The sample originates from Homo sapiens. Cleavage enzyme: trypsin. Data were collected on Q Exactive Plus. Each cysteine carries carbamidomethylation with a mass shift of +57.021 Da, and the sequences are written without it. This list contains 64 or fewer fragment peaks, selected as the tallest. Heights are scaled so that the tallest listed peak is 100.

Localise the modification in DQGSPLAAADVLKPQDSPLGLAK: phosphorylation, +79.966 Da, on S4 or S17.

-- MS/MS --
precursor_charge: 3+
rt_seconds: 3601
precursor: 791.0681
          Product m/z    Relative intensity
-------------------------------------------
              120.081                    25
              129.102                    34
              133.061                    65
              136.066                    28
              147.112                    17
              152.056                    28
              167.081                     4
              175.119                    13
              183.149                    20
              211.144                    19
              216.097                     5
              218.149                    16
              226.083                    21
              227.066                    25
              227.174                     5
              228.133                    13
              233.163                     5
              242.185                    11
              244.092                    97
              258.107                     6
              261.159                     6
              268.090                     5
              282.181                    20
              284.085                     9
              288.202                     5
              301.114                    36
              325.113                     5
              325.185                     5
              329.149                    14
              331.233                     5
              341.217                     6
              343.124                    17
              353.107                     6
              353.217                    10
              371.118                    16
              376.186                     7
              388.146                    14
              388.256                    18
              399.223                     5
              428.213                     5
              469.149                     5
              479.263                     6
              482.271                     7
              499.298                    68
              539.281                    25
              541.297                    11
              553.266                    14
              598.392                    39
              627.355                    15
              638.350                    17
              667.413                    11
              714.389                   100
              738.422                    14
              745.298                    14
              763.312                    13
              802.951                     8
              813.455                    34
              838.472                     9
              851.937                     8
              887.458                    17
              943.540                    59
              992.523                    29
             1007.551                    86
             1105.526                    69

Putting the modification on S17 matches y17^2 at 887.458, y19^2 at 992.523 and y10 at 1105.526; putting it on S4 does not. It is on S17, making the peptide DQGSPLAAADVLKPQDS[Phospho]PLGLAK.

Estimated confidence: 0.99
Ion assignments: 129.102 [y1-H2O] | 147.112 [y1] | 183.149 [internal PL-CO] | 211.144 [internal PL] | 216.097 [a2] | 218.149 [y2] | 226.083 [b2-H2O] | 227.066 [b2-NH3] | 242.185 [internal LK] | 244.092 [b2] | 258.107 [internal AAD] | 282.181 [internal PLA] | 284.085 [b3-NH3] | 301.114 [b3] | 331.233 [y3] | 353.217 [internal PLAA] | 371.118 [b4-NH3] | 388.146 [b4] | 388.256 [y4] | 399.223 [internal ADVL] | 539.281 [internal PLAAAD] | 553.266 [y10^2] | 598.392 [y6] | 667.413 [y7-H3PO4] | 714.389 [y13-H2O^2] | 802.951 [y16-H3PO4^2] | 838.472 [y17-H3PO4^2] | 851.937 [y16^2] | 887.458 [y17^2] | 943.540 [y19-H3PO4^2] | 992.523 [y19^2] | 1007.551 [y10-H3PO4] | 1105.526 [y10]